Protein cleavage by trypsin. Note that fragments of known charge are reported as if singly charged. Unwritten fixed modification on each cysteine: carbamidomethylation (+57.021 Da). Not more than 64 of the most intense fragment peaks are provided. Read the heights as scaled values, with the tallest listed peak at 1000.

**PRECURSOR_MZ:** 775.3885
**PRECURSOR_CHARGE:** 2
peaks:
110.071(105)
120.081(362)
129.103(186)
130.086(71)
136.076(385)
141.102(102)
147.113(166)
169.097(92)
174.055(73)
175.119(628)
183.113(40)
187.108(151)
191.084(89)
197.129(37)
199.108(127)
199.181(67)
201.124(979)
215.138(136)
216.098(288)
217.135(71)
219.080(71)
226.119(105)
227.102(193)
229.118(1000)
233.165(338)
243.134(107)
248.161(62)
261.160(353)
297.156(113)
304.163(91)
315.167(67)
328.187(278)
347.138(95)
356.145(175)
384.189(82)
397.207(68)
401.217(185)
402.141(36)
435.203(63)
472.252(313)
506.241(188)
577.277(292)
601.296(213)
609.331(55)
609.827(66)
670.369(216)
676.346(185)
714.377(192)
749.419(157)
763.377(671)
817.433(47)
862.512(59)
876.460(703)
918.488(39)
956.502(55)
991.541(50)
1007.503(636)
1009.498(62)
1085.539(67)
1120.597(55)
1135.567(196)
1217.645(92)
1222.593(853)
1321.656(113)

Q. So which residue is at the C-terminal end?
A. Residue: arginine (R).

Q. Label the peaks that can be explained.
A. 175.119 [y1 +R], 304.163 [y2 +E], 435.203 [y3 +M], 506.241 [y4 +A], 577.277 [y5 +A], 676.346 [y6 +V], 763.377 [y7 +S], 876.460 [y8 +L], 1007.503 [y9 +M], 1135.567 [y10 +Q], 1222.593 [y11 +S], 1321.656 [y12 +V], 229.118 [b2 +DL], 328.187 [b3 +V], 397.207 [b4-H2O], 201.124 [a2], 169.097 [internal VS-H2O], 187.108 [internal VS], 216.098 [internal SQ], 297.156 [internal VSQ-H2O], 315.167 [internal VSQ], 347.138 [internal SQM]

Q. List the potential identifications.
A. DLVSQMLSVAAMER
P(correct): 99%

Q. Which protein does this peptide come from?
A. phospholipase A2 (LOC118272510, A0A9R0ESY8, Spodoptera frugiperda), residues 460 to 473; the same sequence is also encoded elsewhere (other genes: 1).

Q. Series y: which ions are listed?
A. y1, y2, y3, y4, y5, y6, y7, y8, y9, y10, y11 and y12.

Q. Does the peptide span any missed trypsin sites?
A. Zero.

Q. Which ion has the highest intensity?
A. m/z 229.118 corresponds to b2, i.e. the first 2 residues (DL), charge 1+.